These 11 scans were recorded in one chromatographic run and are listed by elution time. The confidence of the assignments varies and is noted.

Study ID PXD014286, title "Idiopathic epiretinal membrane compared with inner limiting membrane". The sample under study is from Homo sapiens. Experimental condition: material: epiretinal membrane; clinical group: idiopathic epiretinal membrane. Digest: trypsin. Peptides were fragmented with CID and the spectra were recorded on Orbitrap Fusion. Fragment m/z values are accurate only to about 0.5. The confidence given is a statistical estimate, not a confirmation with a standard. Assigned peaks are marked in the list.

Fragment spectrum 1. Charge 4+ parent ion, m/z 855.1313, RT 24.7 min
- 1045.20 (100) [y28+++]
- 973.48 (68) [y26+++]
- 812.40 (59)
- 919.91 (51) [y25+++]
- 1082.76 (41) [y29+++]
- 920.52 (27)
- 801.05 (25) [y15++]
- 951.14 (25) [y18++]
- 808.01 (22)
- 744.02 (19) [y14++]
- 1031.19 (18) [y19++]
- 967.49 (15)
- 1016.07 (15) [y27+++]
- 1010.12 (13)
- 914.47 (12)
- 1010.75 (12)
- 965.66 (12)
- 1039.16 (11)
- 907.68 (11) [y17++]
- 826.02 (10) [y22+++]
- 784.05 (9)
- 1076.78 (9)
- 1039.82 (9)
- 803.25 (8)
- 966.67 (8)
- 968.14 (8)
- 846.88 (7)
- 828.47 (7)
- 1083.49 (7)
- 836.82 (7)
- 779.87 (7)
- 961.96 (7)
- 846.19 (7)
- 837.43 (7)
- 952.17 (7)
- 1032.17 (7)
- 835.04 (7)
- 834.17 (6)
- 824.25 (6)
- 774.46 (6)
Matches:
- TALSQC[Carbamidomethyl]PQGHNYC[Carbamidomethyl]SVNNGGC[Carbamidomethyl]THLC[Carbamidomethyl]LATPGSR, strong
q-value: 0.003 | Peptide ends: one end was not made by the enzyme

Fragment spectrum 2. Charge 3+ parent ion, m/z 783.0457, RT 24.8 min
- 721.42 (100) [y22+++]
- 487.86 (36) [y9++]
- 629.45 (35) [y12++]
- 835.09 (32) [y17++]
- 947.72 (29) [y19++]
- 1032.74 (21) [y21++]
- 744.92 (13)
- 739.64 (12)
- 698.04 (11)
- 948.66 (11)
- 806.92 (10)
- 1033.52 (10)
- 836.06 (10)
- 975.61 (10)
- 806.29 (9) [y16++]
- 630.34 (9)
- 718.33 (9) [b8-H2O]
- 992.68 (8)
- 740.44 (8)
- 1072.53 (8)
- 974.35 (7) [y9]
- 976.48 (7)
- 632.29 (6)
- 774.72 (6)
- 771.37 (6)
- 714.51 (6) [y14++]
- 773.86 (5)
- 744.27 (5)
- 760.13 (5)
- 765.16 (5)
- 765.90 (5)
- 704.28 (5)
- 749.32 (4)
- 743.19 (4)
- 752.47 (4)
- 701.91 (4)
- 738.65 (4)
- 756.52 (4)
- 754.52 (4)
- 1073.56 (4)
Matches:
- EGPP[Oxidation]GPQGPSGLP[Oxidation]GIP[Oxidation]GEEGKEGR, weak

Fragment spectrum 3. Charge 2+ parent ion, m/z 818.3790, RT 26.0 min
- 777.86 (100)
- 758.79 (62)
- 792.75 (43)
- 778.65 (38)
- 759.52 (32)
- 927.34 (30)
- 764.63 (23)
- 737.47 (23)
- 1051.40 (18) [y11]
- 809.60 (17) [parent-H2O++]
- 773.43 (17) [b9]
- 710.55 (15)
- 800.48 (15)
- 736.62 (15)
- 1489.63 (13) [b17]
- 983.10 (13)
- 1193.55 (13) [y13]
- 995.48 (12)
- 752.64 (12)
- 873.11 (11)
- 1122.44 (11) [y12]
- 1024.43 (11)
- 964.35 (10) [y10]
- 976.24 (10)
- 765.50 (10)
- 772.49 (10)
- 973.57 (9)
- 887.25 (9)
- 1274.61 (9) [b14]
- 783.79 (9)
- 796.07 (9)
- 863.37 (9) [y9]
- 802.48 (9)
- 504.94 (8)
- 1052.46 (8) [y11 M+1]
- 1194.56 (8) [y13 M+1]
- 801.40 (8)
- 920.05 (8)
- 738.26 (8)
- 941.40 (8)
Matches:
- AGNSLAASTAEETAGSAQ, very strong
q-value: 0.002 | Peptide ends: one end was not made by the enzyme

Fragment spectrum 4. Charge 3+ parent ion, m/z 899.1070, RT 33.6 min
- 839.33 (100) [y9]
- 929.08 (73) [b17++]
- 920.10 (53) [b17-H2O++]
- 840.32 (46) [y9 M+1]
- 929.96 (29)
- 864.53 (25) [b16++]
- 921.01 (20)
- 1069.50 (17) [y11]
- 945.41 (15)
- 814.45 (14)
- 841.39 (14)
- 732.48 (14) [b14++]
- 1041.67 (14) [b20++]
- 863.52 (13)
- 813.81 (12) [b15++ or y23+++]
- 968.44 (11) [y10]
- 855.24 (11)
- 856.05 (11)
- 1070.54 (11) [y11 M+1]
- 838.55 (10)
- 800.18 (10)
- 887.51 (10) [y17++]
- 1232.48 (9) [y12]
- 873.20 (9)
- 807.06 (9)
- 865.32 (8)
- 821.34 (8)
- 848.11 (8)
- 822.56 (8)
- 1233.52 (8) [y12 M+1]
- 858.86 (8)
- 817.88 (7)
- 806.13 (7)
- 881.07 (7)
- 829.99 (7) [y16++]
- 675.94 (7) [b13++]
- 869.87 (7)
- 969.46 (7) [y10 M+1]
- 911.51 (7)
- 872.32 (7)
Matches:
- LSGVQDGHQDISLLYTEPGAGQTHTA, strong
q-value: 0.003 | Peptide ends: one end was not made by the enzyme

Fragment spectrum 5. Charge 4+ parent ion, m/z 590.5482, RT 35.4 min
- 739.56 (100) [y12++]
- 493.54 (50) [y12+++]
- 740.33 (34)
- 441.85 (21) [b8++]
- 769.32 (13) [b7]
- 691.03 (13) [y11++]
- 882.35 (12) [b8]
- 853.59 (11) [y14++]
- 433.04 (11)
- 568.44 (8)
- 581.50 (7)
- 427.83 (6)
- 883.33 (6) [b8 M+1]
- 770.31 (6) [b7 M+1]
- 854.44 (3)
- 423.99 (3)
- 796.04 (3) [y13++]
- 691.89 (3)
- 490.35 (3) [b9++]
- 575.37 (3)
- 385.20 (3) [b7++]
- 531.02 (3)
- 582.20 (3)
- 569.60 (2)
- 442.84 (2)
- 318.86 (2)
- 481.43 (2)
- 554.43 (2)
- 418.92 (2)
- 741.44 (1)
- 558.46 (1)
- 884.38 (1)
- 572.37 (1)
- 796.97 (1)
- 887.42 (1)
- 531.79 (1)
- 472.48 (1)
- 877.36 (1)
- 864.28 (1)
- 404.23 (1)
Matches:
- VHSQTTDIPPC[Carbamidomethyl]PHGWISLWK, strong
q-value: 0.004 | Peptide ends: one end was not made by the enzyme

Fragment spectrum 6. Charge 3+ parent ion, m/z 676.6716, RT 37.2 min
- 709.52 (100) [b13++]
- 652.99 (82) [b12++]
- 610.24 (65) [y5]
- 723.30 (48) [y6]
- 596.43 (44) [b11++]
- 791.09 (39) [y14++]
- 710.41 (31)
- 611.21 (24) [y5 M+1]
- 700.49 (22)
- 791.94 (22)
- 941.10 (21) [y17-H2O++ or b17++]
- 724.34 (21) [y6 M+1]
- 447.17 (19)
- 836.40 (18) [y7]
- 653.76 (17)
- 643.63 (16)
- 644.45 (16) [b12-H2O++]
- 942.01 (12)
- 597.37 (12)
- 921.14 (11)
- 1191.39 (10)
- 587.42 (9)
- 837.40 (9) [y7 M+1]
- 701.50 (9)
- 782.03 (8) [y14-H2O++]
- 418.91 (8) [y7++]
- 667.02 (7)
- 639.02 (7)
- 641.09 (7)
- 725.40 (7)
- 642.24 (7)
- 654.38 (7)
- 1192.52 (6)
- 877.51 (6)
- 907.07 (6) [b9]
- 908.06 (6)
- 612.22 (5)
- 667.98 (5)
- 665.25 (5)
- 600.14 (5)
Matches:
- EC[Carbamidomethyl]TGGM[Oxidation]VVGRELLAQYTK, very weak
- MPAIPVNIHSMNFTWQAA, very weak
The fragments do not clearly separate these candidates.

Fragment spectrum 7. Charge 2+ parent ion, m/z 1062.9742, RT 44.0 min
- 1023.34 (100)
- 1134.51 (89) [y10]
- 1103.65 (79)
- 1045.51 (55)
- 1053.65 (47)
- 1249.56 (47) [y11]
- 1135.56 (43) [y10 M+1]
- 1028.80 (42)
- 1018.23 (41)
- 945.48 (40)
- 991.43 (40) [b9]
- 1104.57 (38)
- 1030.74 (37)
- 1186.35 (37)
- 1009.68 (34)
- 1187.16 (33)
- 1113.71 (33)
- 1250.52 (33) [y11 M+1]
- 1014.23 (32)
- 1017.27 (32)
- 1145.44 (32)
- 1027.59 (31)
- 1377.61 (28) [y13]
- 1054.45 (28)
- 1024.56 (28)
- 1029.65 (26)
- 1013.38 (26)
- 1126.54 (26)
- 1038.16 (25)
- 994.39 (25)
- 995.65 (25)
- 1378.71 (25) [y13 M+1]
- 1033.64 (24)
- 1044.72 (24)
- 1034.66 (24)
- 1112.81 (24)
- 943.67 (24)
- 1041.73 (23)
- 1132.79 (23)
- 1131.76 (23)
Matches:
- DFLN[Deamidated]QEGADPDSIEM[Oxidation]VATR, very weak
- DFLNQ[Deamidated]EGADPDSIEM[Oxidation]VATR, very weak
These differ only in where the modification sits.

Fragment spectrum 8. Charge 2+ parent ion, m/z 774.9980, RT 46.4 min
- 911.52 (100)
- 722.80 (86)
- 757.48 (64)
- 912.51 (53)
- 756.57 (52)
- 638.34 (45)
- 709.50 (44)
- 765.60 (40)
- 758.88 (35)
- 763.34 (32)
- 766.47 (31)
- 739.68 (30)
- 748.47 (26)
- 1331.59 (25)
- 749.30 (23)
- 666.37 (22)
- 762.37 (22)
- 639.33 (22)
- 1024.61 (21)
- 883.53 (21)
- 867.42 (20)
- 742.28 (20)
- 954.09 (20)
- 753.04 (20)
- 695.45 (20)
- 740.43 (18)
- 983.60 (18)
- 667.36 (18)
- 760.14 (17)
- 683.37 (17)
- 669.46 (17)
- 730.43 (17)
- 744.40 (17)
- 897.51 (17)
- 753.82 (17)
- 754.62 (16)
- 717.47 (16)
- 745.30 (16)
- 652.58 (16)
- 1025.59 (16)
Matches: no peptide assigned

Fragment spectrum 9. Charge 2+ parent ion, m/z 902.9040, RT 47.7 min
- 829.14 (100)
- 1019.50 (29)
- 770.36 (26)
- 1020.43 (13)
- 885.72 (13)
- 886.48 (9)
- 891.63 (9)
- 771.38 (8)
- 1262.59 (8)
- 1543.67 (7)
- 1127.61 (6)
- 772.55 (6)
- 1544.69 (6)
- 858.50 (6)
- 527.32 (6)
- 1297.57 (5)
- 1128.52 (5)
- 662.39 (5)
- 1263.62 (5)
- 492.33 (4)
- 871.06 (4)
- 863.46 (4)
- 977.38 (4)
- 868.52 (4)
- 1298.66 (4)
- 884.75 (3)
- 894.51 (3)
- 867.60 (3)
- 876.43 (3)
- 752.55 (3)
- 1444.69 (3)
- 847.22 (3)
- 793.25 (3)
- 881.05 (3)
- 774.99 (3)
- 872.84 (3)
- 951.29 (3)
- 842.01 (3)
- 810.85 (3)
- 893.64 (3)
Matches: no peptide assigned

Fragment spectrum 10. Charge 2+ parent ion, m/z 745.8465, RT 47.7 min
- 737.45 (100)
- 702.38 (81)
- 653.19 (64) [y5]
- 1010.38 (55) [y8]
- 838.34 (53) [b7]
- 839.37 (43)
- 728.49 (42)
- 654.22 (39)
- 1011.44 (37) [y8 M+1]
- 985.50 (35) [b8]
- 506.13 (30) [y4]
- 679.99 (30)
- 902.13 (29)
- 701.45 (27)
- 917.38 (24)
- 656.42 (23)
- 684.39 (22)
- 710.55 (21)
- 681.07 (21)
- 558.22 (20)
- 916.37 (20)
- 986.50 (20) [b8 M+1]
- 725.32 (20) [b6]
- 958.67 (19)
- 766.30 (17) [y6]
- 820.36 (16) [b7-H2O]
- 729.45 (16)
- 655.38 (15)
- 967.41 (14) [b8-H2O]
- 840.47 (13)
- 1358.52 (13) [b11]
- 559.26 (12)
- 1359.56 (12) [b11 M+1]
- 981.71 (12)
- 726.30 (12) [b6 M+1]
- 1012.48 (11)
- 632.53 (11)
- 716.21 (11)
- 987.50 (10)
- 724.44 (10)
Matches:
- FTTMPFLFC[Carbamidomethyl]NVN, strong
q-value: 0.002 | Peptide ends: one end was not made by the enzyme

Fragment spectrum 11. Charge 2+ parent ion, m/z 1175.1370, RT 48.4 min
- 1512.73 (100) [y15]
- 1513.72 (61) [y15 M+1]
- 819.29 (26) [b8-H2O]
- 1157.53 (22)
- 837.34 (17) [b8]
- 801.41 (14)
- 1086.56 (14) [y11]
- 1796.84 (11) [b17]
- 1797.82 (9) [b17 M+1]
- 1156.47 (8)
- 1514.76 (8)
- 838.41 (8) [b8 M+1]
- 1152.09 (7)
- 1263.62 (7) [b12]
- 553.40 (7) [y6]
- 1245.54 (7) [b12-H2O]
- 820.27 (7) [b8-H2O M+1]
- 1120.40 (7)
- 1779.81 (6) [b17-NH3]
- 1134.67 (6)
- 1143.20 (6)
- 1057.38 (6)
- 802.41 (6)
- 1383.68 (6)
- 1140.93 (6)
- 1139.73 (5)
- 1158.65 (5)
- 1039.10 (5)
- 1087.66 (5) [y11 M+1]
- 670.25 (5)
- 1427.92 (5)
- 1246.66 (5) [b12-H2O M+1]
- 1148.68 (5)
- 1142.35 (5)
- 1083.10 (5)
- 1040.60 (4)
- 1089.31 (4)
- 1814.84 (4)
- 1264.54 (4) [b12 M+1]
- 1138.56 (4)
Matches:
- SYTAISTIPETVGYSLLPLAPVG, weak